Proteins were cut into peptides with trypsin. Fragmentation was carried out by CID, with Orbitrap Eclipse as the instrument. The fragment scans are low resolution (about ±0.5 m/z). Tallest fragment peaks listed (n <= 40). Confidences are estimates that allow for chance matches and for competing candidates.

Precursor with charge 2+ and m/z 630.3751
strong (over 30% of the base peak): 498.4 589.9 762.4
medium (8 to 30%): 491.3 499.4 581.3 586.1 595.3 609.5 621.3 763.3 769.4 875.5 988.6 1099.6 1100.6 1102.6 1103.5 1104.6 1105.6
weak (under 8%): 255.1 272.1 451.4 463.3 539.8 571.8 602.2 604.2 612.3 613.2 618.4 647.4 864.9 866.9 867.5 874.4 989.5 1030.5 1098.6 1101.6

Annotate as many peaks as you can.
255.1 -> y2-17, 272.1 -> y2, 463.3 -> a1, 491.3 -> b1, 498.4 -> y4, 499.4 -> y4+i, 595.3 -> y5-18, 621.3 -> prec-18(2+), 647.4 -> b3, 762.4 -> b4, 763.3 -> b4+i, 769.4 -> y7, 875.5 -> b5, 988.6 -> b6, 989.5 -> b6+i

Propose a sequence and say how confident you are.
[+304.2071]-WGVDLLPR
Chance of being right: 0.99

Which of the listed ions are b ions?
b1, b3, b4, b5 and b6.

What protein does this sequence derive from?
Cys-tRNA(Pro) deacylase YbaK (KY5_5600, A0A291QGD9), residues 150 to 157 (not unique: other genes encoding it, 1).